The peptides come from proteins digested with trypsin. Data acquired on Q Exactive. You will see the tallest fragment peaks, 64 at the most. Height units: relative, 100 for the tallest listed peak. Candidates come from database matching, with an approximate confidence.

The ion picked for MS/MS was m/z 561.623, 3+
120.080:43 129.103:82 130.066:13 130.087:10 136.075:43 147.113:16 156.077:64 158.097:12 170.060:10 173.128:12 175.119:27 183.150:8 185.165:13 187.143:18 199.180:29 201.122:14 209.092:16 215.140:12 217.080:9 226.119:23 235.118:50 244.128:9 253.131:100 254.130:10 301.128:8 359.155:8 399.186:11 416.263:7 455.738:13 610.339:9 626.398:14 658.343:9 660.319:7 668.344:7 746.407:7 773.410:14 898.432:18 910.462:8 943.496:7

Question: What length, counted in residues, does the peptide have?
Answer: 14 residues.

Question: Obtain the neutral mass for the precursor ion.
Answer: With 1.00728 as the proton mass, (m/z − 1.00728) × 3 = 1681.847 Da.

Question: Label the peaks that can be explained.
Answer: {"imm. Y": 136.075, "y1+": 156.077, "b2-H2O+": 226.119, "y2-H2O+": 235.118, "b2+": 244.128, "y2+": 253.131, "b3+": 359.155, "b8++": 455.738, "y5+": 610.339, "b6+": 660.319, "b7+": 773.410, "b8+": 910.462}

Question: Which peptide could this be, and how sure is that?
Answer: DKDTLSIHYLMLPH
Probability: 99%